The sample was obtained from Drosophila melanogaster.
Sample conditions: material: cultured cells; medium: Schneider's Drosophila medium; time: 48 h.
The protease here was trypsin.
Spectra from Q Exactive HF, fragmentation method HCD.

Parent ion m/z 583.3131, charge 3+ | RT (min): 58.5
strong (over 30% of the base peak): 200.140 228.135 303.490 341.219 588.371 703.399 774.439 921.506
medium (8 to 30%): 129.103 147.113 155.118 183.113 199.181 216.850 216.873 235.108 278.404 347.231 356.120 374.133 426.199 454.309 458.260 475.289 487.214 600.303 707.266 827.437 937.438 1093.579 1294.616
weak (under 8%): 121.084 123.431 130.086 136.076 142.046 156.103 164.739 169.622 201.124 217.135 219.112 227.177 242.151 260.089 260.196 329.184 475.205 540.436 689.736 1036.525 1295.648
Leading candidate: NILLGGSGDFADIQSIK
Match confidence: 99%
PTMs: none
Molecular formula: C77H126N20O26
Theoretical neutral mass: 1746.9152 Da
Bonds covered: 12 of 16
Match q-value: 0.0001
Organism: Drosophila melanogaster
Assignments: y1 = 147.113; y2 = 260.196; y3 = 347.231; y4 = 475.289; y5 = 588.371; y6 = 703.399; y7 = 774.439; y8 = 921.506; y9 = 1036.525; y13 = 1294.616; b2 = 228.135; b3 = 341.219; b4 = 454.309; b9 = 827.437; y1-H2O = 129.103; y1-NH3 = 130.086; y4-NH3 = 458.260; a2 = 200.140; int(SI-H2O) = 183.113; int(IL-CO) = 199.181; int(SI) = 201.124; int(FA) = 219.112; int(IL) = 227.177; int(IQ) = 242.151; int(SGD) = 260.089; int(IQS) = 329.184